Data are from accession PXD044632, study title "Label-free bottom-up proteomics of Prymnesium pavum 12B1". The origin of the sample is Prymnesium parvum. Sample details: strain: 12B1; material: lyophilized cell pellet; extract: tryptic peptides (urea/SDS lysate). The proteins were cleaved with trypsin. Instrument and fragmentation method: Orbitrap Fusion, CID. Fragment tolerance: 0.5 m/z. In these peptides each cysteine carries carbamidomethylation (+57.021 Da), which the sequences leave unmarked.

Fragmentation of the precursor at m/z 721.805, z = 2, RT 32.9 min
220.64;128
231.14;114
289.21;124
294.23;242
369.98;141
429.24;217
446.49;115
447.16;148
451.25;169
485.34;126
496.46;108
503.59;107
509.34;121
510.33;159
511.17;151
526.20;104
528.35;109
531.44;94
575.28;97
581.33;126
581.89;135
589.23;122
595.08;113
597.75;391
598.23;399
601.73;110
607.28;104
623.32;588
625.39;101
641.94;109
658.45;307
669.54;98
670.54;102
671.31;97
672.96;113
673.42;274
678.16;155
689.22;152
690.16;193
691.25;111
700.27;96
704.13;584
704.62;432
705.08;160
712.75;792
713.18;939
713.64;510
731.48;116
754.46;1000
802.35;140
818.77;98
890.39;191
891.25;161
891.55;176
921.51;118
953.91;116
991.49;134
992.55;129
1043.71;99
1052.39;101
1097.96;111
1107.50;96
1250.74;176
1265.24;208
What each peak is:
  289.21 y2
  509.34 y4
  623.32 y5
  754.46 y6
  446.49 y7 2+
  1107.50 y9
  598.23 y10 2+
  451.25 b4
  689.22 b6
  991.49 b9
  231.14 b2-H2O
  802.35 b7-H2O
  713.18 parent-H2O 2+
Top hit: FTSDTHMNGYNR
Chance of being right: 99%
Alternatives: none
Modifications: none
Chemical formula: C60H87N19O21S
Calculated mass: 1441.6045 Da
Share of listed intensity explained: 31%
Cleavages seen: 9 of 11
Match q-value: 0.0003
Source protein: AP-2 complex subunit alpha (AB1Y20_018415, A0AB34JRK4)
Precursor neutral mass: 1441.595 Da